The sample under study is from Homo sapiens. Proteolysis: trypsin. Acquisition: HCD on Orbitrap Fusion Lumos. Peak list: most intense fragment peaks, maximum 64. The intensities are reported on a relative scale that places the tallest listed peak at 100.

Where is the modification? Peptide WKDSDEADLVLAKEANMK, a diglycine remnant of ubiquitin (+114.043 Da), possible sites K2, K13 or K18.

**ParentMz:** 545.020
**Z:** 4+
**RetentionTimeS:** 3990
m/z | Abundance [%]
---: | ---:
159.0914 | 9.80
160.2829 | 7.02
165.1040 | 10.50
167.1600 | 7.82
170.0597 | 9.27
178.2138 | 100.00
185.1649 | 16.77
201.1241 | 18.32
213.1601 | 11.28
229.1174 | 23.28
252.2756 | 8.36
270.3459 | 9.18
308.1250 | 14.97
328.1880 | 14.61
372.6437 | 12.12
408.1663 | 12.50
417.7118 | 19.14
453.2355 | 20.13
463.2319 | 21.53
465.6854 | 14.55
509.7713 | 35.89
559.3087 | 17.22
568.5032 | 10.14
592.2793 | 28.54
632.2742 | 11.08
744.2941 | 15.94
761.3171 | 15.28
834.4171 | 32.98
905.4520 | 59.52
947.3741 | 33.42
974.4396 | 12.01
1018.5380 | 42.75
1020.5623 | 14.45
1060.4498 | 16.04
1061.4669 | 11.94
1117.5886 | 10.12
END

The modified site is K13, giving WKDSDEADLVLAK[GG]EANMK. Checked against y4 at 463.2319 and y5 at 592.2793: K13 fits, no fit for K18. With the modification on K13 there is a fit to y8(2+) at 509.7713, y7 at 905.4520 and y8 at 1018.5380; with it on K2 there is not.

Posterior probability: 99%
What each peak is: 463.2319 -> y4, 592.2793 -> y5 +E, 834.4171 -> y6 +K[GG], 417.7118 -> y6(2+), 905.4520 -> y7 +A, 453.2355 -> y7(2+), 1018.5380 -> y8 +L, 509.7713 -> y8(2+), 1117.5886 -> y9 +V, 559.3087 -> y9(2+), 632.2742 -> b5, 761.3171 -> b6 +E, 947.3741 -> b8 +AD, 1060.4498 -> b9 +L, 308.1250 -> b5-17(2+), 744.2941 -> b6-17, 372.6437 -> b6-17(2+), 408.1663 -> b7-17(2+), 465.6854 -> b8-17(2+), 185.1649 -> int LV-28, 201.1241 -> int DL-28, 213.1601 -> int LV, 229.1174 -> int DL, 328.1880 -> int DLV, 159.0914 -> immonium W